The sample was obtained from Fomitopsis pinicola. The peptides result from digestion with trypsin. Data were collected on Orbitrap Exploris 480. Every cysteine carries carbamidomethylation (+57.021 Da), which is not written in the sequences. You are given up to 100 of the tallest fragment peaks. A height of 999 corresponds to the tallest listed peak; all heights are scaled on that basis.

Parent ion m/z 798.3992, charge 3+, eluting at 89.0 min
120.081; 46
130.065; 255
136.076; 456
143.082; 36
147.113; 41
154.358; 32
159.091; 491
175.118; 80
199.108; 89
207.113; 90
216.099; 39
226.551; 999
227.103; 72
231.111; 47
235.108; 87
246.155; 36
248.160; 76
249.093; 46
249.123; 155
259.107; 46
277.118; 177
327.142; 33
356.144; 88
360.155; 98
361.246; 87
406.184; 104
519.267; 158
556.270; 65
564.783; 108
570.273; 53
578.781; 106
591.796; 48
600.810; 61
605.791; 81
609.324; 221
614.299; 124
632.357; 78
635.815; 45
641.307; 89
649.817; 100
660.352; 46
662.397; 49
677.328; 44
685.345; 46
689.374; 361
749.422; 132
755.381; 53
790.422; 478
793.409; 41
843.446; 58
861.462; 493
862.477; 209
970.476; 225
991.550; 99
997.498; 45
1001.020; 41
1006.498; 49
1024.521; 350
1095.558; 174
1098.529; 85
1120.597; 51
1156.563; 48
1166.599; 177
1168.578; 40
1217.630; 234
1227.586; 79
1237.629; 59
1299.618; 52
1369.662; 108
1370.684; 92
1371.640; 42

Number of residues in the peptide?
22 residues long.

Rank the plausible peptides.
1. YGINHGLTNWAAAYATGLLCAR: 0.99

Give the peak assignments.
861.462 y8, 159.091 W immonium, 790.422 y7, 136.076 Y immonium, 689.374 y6, 1024.521 y9, 970.476 b9, 1166.599 y11, 1095.558 y10, 519.267 y4, 614.299 b11²⁺, 1369.662 b13, 578.781 b10²⁺, 406.184 y3, 649.817 b12²⁺, 207.113 AY-CO internal, 641.307 b12-NH3²⁺, 235.108 AY internal, 605.791 b11-NH3²⁺, 175.118 y1, 1227.586 b11, 632.357 y5, 1237.629 y12, 843.446 y8-H2O, 755.381 b7, 570.273 b10-NH3²⁺, 1006.498 y9-H2O, 1156.563 b10, 685.345 b13²⁺, 216.099 TN internal, 143.082 AA internal, 246.155 y2

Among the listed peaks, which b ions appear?
b7, b9, b10, b11, b12 and b13.